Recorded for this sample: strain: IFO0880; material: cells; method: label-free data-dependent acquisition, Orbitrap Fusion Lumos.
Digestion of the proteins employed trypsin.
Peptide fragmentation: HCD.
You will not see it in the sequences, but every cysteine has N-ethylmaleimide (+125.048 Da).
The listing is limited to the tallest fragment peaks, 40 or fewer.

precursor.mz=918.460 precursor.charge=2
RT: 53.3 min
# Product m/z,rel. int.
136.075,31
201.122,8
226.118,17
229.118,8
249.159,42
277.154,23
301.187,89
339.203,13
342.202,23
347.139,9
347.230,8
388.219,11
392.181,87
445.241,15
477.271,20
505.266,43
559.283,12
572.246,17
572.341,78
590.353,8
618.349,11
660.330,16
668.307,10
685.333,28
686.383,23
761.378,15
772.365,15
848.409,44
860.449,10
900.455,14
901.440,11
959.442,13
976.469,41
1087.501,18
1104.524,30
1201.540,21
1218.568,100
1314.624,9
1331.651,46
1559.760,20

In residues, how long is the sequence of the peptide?
The peptide is 17 residues long.

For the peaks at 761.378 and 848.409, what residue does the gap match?
The spacing comes out at 87.031. That corresponds to serine (S), residue mass 87.032.

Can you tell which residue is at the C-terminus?
Lysine [K].

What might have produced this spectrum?
YIDLLNQQSTTNGSPGK - 99%

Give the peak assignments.
1218.568: y12
301.187: y3
392.181: b3
1331.651: y13
848.409: y9
505.266: b4
249.159: a2
976.469: y10
136.075: imm(Y)
1104.524: y11
277.154: b2
342.202: internal IDL
1201.540: y12-NH3
1559.760: y15
477.271: a4
1087.501: y11-NH3
660.330: y7
445.241: y5
761.378: y8
959.442: y10-NH3
559.283: y6
618.349: b5
388.219: y4
860.449: b7
1314.624: y13-NH3
229.118: internal ID
590.353: a5
201.122: internal ID-CO

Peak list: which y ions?
y3, y4, y5, y6, y7, y8, y9, y10, y11, y12, y13 and y15.

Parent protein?
PHD-type domain-containing protein (FGENESH: predicted gene_7.287, A0A0K3CLF5, Rhodotorula toruloides), residues 455 to 471.

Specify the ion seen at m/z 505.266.
m/z 505.266 is assigned as b4, that is, the first 4 residues (YIDL), charge 1+.

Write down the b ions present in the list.
b2, b3, b4, b5 and b7.